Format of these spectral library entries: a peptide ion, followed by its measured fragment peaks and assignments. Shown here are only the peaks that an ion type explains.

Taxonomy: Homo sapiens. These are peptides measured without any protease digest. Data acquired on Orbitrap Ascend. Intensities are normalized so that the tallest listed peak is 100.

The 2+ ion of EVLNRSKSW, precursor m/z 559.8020
1118.596:100 (precursor),
989.557:7 (y8),
914.506:20 (b8),
896.495:12 (b8-H2O),
890.486:38 (y7),
873.464:2 (y7-NH3),
872.478:2 (y7-H2O),
827.474:21 (b7),
809.464:8 (b7-H2O),
777.401:11 (y6),
760.374:2 (y6-NH3),
699.378:1 (b6),
681.367:2 (b6-H2O),
663.357:2 (y5),
612.347:2 (b5),
594.337:1 (b5-H2O),
486.278:2 (y8-H2O 2+),
292.130:12 (y2),
274.119:1 (y2-H2O),
229.118:3 (b2),
211.108:2 (b2-H2O),
205.097:6 (y1),
201.124:16 (a2),
159.092:5 (Imm-W)
Assignment confidence: 99%

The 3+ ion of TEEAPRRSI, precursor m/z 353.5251
957.511:100 (y8),
939.500:20 (y8-H2O),
828.469:79 (y7),
810.457:20 (y7-H2O),
699.425:34 (y6),
682.401:5 (y6-NH3),
611.362:37 (y5-NH3),
375.235:4 (y3),
341.705:2 (y6-NH3 2+),
314.700:2 (y5 2+),
259.093:3 (EE internal),
254.162:4 (PR internal),
241.082:5 (EE-H2O internal),
231.098:7 (b2),
213.088:4 (b2-H2O),
203.103:14 (a2)
Assignment confidence: 99%

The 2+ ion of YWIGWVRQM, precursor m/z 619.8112
1075.557:6 (y8),
961.505:2 (b7),
889.472:100 (y7),
872.444:2 (y7-NH3),
776.387:80 (y6),
719.367:12 (y5),
706.335:1 (b5),
533.286:10 (y4),
499.276:2 (GWVR internal),
463.233:1 (b3),
434.219:5 (y3),
417.192:2 (y3-NH3),
357.193:1 (WIG internal),
350.150:39 (b2),
322.155:31 (a2),
300.171:1 (WI internal),
272.176:3 (WI-CO internal),
261.091:1 (y2-NH3),
244.108:2 (GW internal),
159.092:6 (Imm-W),
136.076:20 (Imm-Y)
Assignment confidence: 99%

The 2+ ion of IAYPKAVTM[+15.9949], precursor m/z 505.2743
896.457:17 (y8),
825.421:24 (y7),
662.354:60 (y6),
598.359:6 (y6-CH4SO),
497.309:8 (PKAVT internal),
413.208:7 (y7 2+),
267.102:8 (y2),
185.129:13 (b2),
166.054:7 (y1),
157.134:14 (a2),
136.076:100 (Imm-Y)
Assignment confidence: 95%